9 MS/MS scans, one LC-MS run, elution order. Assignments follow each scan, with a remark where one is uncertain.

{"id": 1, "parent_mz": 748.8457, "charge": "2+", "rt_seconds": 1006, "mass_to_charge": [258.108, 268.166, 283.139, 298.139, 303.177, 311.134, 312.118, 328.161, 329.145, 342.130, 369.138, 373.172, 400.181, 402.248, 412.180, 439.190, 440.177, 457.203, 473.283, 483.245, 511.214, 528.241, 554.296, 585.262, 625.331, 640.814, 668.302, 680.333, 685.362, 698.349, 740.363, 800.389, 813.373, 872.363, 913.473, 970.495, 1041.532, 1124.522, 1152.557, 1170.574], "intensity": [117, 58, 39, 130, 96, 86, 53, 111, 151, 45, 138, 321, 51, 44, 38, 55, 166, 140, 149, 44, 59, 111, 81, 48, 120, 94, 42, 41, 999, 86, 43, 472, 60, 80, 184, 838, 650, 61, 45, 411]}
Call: SGAPVAAAPDESAPAEG
Estimated confidence: 60%
Alternative assignments: something unlisted (prob. 40%)
Fragment matches:
373.172,y4
872.363,y9
554.296,b7
625.331,b8
1124.522,b13
258.108,y3-H2O

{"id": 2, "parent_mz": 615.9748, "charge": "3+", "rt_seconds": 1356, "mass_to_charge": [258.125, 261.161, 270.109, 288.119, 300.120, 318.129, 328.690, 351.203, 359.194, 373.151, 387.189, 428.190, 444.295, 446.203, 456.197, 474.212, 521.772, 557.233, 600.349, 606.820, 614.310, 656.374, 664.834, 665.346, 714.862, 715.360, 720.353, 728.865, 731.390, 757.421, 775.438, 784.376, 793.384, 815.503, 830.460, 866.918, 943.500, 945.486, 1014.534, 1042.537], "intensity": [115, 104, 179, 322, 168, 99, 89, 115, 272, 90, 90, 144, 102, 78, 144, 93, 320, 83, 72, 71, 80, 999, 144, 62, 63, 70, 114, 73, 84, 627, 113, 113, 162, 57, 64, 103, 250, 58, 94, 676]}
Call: TESVTDAVPDVMEAPRK as its M+1 isotope
Estimated confidence: 99%
Fragment matches:
600.349,y5
731.390,y6
830.460,y7
945.486,y8
1042.537,y9
521.772,y9++
606.820,y11++
714.862,y13++
318.129,b3
300.120,b3-H2O
270.109,int(TDA-H2O)
288.119,int(TDA)
387.189,int(VTDA)
715.360,y13++ isotope

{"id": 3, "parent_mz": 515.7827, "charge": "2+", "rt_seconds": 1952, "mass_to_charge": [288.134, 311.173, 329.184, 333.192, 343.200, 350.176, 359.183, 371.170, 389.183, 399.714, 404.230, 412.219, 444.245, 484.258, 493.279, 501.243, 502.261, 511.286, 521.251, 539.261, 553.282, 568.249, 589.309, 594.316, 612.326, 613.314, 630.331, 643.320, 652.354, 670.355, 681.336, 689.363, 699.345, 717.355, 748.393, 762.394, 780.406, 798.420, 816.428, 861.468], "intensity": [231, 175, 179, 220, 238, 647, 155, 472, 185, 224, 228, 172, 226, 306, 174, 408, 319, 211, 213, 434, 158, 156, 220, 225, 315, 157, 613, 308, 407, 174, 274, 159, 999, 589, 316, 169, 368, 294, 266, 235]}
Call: WTTLQSVVP
Estimated confidence: 98%
Fragment matches:
288.134,b2
389.183,b3
502.261,b4
630.331,b5
717.355,b6
816.428,b7
511.286,y5-H2O
371.170,b3-H2O
484.258,b4-H2O
612.326,b5-H2O
699.345,b6-H2O
798.420,b7-H2O
689.363,a6
311.173,int(LQS-H2O)
329.184,int(LQS)
343.200,int(TLQ)
444.245,int(TTLQ)

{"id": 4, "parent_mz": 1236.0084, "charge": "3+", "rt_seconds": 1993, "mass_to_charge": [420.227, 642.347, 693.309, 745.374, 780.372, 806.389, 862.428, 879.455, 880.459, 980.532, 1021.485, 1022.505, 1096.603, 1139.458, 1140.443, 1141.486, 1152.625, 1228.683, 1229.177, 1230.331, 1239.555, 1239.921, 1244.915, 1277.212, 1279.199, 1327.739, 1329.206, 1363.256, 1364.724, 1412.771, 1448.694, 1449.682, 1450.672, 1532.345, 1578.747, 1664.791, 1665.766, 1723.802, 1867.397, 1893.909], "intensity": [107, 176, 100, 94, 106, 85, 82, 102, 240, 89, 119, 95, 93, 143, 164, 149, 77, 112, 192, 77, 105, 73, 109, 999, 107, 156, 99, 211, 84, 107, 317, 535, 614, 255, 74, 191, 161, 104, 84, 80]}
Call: LLADTQPAAVATPPPAPVAAPVLQVSSAGSPVKDLEAR as its M+1 isotope
Estimated confidence: 60%
Alternative assignments: something unlisted (prob. 40%)
Fragment matches:
1228.683,y25++
1277.212,y26++
1327.739,y27++
1363.256,y28++
1412.771,y29++
1532.345,y32++
642.347,b6
980.532,b10
1152.625,b12
1229.177,y25++ isotope

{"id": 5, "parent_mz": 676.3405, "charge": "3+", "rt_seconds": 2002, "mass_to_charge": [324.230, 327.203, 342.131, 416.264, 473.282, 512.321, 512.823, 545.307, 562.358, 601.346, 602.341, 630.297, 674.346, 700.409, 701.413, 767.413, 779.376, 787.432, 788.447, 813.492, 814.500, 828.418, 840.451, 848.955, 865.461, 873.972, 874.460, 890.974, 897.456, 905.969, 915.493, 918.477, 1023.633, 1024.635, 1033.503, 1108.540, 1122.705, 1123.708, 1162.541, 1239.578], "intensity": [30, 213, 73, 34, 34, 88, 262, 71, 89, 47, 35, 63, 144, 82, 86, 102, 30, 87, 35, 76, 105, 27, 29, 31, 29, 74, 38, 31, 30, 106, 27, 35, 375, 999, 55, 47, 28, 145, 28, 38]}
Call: KQSLYFPEDMLEEIQR as its M+1 isotope
Estimated confidence: 99%
Fragment matches:
416.264,y3
545.307,y4
674.346,y5
787.432,y6
918.477,y7
1033.503,y8
1162.541,y9
767.413,b6
1108.540,b9
1239.578,b10

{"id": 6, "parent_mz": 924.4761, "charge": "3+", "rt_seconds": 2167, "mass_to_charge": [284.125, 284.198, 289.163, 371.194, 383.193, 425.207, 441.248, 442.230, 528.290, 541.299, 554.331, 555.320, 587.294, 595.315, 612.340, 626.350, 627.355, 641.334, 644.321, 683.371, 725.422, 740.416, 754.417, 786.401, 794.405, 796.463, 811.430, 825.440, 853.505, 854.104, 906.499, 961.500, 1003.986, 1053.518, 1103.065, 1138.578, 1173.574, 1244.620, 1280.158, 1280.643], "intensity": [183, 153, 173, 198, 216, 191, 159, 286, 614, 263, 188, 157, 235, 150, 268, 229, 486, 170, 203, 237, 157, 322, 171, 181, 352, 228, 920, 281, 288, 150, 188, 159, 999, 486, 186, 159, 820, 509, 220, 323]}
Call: LVAPDAVVPSSVDLNVPDTLTLEDGGR plus a sodium ion in place of a proton (+21.982 Da), site not determined
Estimated confidence: 40%
Alternative assignments: something unlisted (prob. 60%)
Fragment matches:
289.163,y3
961.500,y9
1173.574,y11
587.294,y11++
1003.986,y19++
1053.518,y20++
1103.065,y21++
1138.578,y22++
1244.620,y24++
284.198,b3
284.125,int(APD)
371.194,int(VPSS)
383.193,int(VAPD)

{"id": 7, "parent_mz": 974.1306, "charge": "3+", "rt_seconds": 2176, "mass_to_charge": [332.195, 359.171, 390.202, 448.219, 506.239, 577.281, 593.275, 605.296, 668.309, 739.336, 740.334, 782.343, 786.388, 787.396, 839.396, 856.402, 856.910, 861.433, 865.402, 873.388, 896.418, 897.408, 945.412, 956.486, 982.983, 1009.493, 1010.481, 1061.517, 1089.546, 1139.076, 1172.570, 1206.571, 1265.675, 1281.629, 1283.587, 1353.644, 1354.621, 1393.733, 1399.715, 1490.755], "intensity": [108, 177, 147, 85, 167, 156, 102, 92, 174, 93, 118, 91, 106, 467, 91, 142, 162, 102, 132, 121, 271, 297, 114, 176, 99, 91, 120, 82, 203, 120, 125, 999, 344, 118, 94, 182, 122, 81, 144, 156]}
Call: FLAMNPPQDQALDASFYLGTAYNNTR as its M+2 isotope
Estimated confidence: 80%
Alternative assignments: something unlisted (prob. 20%)
Fragment matches:
390.202,y3
839.396,y7
896.418,y8
1009.493,y9
1172.570,y10
1010.481,y18++
332.195,b3
577.281,b5

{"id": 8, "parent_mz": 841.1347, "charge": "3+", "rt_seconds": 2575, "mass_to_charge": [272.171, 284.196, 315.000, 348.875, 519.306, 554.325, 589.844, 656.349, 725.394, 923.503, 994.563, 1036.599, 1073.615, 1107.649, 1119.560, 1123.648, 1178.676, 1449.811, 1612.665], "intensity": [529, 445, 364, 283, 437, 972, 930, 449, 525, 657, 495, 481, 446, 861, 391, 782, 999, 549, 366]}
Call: ALVDADKPILAAVDGPAVGIGTTMLL
Estimated confidence: 60%
Alternative assignments: something unlisted (prob. 40%)
Fragment matches:
284.196,b3
923.503,b9
1036.599,b10
1107.649,b11
554.325,b11++
1178.676,b12
589.844,b12++
1449.811,b15
725.394,b15++

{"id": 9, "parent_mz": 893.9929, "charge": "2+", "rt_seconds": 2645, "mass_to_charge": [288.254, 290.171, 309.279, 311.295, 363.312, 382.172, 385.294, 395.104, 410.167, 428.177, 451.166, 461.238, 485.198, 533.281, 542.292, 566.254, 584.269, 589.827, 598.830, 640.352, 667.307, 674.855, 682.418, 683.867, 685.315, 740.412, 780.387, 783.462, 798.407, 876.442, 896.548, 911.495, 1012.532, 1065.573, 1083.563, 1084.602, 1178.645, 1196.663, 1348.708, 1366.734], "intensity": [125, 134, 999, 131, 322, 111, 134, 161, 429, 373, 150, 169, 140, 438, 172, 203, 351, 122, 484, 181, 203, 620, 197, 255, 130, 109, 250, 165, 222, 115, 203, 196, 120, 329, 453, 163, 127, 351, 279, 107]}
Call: DGPSAGVTILTALTSLLTG
Estimated confidence: 99%
Fragment matches:
290.171,y3
428.177,b5
485.198,b6
584.269,b7
685.315,b8
798.407,b9
911.495,b10
1012.532,b11
1083.563,b12
1196.663,b13
410.167,b5-H2O
566.254,b7-H2O
667.307,b8-H2O
780.387,b9-H2O
1065.573,b12-H2O
1178.645,b13-H2O
1366.734,b15-H2O

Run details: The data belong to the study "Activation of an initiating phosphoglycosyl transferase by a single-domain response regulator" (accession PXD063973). The sample was obtained from Myxococcus xanthus DK 1622. Recorded for this sample: strain: DK1622 background; material: cells. Peptides were generated by digestion with trypsin. Run on Orbitrap Exploris 480, fragmented with HCD.